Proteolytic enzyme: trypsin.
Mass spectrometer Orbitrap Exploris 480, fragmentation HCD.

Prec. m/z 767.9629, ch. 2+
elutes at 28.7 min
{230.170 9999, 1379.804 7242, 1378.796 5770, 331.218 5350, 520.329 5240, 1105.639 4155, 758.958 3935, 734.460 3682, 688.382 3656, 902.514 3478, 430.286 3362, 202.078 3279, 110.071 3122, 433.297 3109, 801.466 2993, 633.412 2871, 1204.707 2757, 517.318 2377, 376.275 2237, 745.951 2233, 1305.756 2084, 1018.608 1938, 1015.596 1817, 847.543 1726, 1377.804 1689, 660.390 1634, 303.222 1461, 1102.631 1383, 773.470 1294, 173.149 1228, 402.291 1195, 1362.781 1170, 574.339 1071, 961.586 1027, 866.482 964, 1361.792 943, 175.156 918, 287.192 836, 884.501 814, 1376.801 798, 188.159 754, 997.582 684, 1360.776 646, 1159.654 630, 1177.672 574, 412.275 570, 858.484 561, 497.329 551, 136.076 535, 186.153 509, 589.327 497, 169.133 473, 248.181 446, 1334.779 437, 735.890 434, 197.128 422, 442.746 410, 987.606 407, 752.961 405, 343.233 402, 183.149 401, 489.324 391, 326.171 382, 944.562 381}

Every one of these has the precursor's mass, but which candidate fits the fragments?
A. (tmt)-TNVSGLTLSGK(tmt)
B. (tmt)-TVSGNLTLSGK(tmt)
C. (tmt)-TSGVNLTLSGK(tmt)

Which one? B, (tmt)-TVSGNLTLSGK(tmt).

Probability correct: 99%
Peaks accounted for: cleaved tag (230.170), a1 (303.222), b1 (331.218), y1 (376.275), a2 (402.291), b2-H2O (412.275), b2 (430.286), y2 (433.297), a3 (489.324), b3 (517.318), y3 (520.329), b4 (574.339), y4 (633.412), a5 (660.390), b5 (688.382), y5 (734.460), p-H2O(2+) (758.958), a6 (773.470), b6 (801.466), y6 (847.543), b7-H2O (884.501), b7 (902.514), y7-NH3 (944.562), y7 (961.586), a8 (987.606), b8-H2O (997.582), b8 (1015.596), y8 (1018.608), b9 (1102.631), y9 (1105.639), b10 (1159.654), y10 (1204.707)